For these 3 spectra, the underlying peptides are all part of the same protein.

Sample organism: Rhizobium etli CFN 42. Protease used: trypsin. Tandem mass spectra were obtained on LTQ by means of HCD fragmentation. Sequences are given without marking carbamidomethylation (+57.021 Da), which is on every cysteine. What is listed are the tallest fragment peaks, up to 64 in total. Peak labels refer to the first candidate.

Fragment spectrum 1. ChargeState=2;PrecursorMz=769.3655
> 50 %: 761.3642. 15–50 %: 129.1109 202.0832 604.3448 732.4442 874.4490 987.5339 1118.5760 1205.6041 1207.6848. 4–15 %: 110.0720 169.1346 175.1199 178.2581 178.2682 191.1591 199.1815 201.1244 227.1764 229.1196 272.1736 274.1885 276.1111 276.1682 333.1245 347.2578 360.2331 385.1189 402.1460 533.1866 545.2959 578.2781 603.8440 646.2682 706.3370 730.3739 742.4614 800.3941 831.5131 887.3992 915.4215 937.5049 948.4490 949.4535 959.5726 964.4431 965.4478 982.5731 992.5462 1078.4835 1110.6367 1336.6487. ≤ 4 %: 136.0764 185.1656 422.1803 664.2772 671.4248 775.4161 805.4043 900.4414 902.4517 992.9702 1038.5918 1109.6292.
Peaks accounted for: 761.36 (y6), 874.45 (y7), 987.53 (y8), 1205.60 (y10), 202.08 (b2), 1118.58 (y9), 175.12 (y1), 402.15 (b4-H2O), 199.18 (internal-LL-CO), 227.18 (internal-LL), 333.12 (b3), 276.17 (y2), 533.19 (b5-H2O), 1336.65 (y11), 646.27 (b6-H2O), 664.28 (b6)
Hits:
1) SNMSMLLPQMETR: 99%

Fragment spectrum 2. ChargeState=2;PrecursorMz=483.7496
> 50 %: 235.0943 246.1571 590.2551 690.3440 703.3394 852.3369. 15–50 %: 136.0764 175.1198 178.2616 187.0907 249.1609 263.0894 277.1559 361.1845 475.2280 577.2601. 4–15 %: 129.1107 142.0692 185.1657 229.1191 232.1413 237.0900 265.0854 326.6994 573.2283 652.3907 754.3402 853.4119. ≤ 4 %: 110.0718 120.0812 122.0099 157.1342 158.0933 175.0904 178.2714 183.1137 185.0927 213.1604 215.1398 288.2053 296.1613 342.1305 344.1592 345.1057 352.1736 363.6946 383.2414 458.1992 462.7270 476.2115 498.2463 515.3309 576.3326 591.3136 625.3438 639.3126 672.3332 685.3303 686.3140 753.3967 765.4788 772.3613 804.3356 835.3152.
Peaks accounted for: 690.34 (y6), 249.16 (a2), 577.26 (y5), 136.08 (immonium Y), 277.16 (b2), 361.18 (y3), 175.12 (y1), 853.41 (y7), 232.14 (y2), 476.21 (y4), 458.20 (y4-H2O), 158.09 (y1-NH3), 672.33 (y6-H2O), 344.16 (y3-NH3)
Hits:
1) LYLTDEGR: 99%

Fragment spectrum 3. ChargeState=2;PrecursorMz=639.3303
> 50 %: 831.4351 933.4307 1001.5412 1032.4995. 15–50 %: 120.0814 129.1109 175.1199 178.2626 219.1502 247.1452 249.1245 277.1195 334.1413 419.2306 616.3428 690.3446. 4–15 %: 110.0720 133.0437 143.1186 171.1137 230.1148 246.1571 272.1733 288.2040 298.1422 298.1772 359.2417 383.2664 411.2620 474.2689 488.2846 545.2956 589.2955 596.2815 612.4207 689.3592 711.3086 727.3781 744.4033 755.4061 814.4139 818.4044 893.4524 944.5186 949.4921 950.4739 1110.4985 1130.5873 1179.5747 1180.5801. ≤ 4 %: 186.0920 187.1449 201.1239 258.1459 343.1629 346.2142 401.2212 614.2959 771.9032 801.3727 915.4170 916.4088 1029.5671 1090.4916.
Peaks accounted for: 831.44 (y7), 1001.54 (y9), 1032.50 (b9), 249.12 (a2), 120.08 (immonium F), 334.14 (b3), 277.12 (b2), 175.12 (y1), 616.34 (y5), 744.40 (y6), 143.12 (internal-GI-CO), 246.16 (y2), 359.24 (y3), 488.28 (y4), 944.52 (y8), 727.38 (y6-NH3), 1130.59 (y10), 814.41 (y7-NH3), 171.11 (internal-GI), 201.12 (internal-IS), 258.15 (internal-GIS)
Hits:
1) FEGISQQELAR: 99%
Further peaks fit a co-eluting peptide: VFVDQTDGELR [z=2] - 247.15 (b2), 288.20 (y2), 346.21 (b3), 474.27 (y4), 589.30 (y5), 690.34 (b6), 818.40 (y7), 933.43 (y8), 1179.57 (y10)

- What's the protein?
  Probable transcriptional regulator protein, MarR family (RHE_CH02389, Q2K7L7).

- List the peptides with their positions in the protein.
  FEGISQQELAR (54-64), SNMSMLLPQMETR (71-83), LYLTDEGR (100-107).

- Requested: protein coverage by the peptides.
  They cover 32 of 155 residues (21%).